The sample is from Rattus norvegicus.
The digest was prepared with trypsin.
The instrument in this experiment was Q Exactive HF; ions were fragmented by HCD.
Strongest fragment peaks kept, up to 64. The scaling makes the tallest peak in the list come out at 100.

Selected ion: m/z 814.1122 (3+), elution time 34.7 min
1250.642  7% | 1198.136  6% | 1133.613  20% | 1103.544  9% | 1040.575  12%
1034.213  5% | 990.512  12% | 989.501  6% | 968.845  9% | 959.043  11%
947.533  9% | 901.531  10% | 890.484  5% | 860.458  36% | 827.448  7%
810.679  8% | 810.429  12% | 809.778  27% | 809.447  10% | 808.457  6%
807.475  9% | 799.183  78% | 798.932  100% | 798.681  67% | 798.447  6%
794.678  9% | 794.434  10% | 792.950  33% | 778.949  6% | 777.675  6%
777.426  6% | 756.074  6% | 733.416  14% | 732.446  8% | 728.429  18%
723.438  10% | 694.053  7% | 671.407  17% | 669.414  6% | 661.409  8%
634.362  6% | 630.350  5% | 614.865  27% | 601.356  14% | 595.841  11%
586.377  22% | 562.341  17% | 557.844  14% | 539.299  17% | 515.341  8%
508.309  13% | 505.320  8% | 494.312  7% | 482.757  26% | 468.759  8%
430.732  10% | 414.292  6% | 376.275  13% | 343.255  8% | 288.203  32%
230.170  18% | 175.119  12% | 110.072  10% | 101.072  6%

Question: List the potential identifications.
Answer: [TMT6plex]-LEPGGGSHLLSSEGSAAVGEK[TMT6plex]
Chance of being right: 99%
Alternative assignments: n/a

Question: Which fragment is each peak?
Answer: [(110.072, "immonium H"), (230.170, "whole tag"), (343.255, "b1"), (376.275, "y1"), (482.757, "b8^2"), (505.320, "y2"), (539.299, "b9^2"), (562.341, "y3"), (595.841, "b10^2"), (630.350, "b11-H2O^2"), (661.409, "y4"), (732.446, "y5"), (798.932, "y14-NH3^2"), (827.448, "b7"), (947.533, "y8"), (1250.642, "y11")]

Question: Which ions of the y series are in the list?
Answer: y1, y2, y3, y4, y5, y8 and y11.

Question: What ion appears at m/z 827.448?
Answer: m/z 827.448 is b7: the first 7 residues (LEPGGGS), charge 1+.

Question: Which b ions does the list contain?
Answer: b1, b7, b8, b9 and b10.

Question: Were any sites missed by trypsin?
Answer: No site was missed.